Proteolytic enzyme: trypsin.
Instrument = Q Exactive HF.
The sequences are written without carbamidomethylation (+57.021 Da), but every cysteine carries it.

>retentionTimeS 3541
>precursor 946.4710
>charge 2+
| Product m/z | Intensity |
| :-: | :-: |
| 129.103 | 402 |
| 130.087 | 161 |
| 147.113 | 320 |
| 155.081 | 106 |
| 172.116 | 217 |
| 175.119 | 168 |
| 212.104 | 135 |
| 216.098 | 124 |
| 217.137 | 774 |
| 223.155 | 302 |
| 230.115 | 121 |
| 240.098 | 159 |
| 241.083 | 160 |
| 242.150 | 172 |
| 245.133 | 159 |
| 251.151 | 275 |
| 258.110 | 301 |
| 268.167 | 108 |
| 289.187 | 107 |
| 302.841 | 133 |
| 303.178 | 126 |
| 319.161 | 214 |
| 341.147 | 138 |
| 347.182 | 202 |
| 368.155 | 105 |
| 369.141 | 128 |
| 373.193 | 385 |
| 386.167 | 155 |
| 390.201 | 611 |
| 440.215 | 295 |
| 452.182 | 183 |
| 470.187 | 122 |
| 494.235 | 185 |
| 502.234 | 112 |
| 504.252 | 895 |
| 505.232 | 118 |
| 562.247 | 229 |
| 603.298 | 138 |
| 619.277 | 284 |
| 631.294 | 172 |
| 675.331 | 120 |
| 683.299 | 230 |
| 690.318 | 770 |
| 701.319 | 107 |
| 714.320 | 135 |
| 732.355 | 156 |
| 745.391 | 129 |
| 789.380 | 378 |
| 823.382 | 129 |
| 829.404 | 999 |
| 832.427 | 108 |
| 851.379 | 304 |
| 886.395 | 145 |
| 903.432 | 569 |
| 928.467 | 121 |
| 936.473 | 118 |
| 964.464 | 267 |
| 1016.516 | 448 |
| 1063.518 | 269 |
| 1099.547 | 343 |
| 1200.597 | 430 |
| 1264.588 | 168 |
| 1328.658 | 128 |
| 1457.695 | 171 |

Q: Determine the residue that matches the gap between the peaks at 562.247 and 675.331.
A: Gap 113.084: leucine or isoleucine (L/I), residue mass 113.084.

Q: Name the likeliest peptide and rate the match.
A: HLNEHGYIVPGLGDAGDK
Match confidence: firm, 99%
Other candidates: none found

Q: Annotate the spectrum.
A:
829.404,y9+
390.201,y4+
129.103,y1-H2O+
147.113,y1+
851.379,b7+
223.155,a2+
440.215,internal-PGLGD
251.151,b2+
964.464,b8+
562.247,y6+
319.161,y3+
347.182,b3-H2O+
494.235,b4+
631.294,b5+
130.087,y1-NH3+
732.355,y8+
603.298,a5+
823.382,a7+
928.467,y10+
675.331,y7+
936.473,a8+
268.167,internal-PGL
Looks chimeric with: MIQEQTM[+15.9949]LNVADNSGAR (2+), giving y1+ 175.119, b2+ 245.133, y3+ 303.178, b3+ 373.193, b4+ 502.234, y5+ 504.252, y6+ 619.277, y7+ 690.318, y8+ 789.380, y9+ 903.432, y10+ 1016.516, y12+ 1264.588